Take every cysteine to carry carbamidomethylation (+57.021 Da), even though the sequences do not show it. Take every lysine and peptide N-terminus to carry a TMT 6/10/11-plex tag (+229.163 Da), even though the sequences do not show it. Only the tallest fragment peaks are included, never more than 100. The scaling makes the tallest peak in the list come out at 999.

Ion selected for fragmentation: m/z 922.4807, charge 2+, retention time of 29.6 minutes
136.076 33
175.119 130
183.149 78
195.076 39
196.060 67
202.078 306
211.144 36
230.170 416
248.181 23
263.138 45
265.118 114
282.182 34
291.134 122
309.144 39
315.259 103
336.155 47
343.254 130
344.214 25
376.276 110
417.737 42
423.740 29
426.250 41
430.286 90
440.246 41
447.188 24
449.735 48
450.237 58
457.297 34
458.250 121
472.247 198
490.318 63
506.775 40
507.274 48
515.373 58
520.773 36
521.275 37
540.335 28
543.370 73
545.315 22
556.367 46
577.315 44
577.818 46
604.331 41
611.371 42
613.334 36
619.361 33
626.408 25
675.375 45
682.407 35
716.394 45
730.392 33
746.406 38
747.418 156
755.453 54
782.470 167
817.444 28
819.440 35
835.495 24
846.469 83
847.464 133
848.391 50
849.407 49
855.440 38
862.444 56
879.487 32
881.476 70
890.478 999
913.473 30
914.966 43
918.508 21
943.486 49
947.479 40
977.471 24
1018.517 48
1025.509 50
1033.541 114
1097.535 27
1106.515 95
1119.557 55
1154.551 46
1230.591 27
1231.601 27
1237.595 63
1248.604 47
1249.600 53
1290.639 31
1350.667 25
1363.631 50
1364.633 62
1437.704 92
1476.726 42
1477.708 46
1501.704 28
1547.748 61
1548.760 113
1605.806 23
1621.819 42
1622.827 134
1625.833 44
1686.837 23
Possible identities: {"ISLM[Oxidation]EYDQENK": 0.99}
Chemical formula: C74[13C]8H132N16[15N]2O27S
Share of listed intensity explained: 42%
Bonds covered: 10 of 10
Observed mass: 1842.947 Da
Fragment assignments: 890.478 [precursor-CH4SO^2+] | 230.170 [cleaved tag] | 747.418 [y4] | 343.254 [b1] | 1033.541 [b7-CH4SO] | 376.276 [y1] | 315.259 [a1] | 1437.704 [y10-CH4SO] | 430.286 [b2] | 543.370 [b3] | 1237.595 [y8-CH4SO] | 490.318 [y2] | 515.373 [a3] | 862.444 [y5] | 755.453 [b5-CH4SO] | 1025.509 [y6] | 1154.551 [y7] | 819.440 [b5] | 136.076 [immonium Y] | 619.361 [y3] | 730.392 [y4-NH3] | 1290.639 [b9-CH4SO] | 913.473 [precursor-H2O^2+] | 1501.704 [y10] | 1097.535 [b7] | 1350.667 [y9-CH4SO] | 626.408 [b4-CH4SO] | 918.508 [b6-CH4SO]

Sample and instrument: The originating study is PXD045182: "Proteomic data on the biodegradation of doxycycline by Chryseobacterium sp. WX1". Sample source (organism): Chryseobacterium sp. P567. Sample conditions: strain: WX1; material: cells; time: 24 h; medium: doxycycline degradation medium. Digestion was done with trypsin. The mass spectrometer used was Orbitrap Exploris 480, with HCD as the fragmentation method.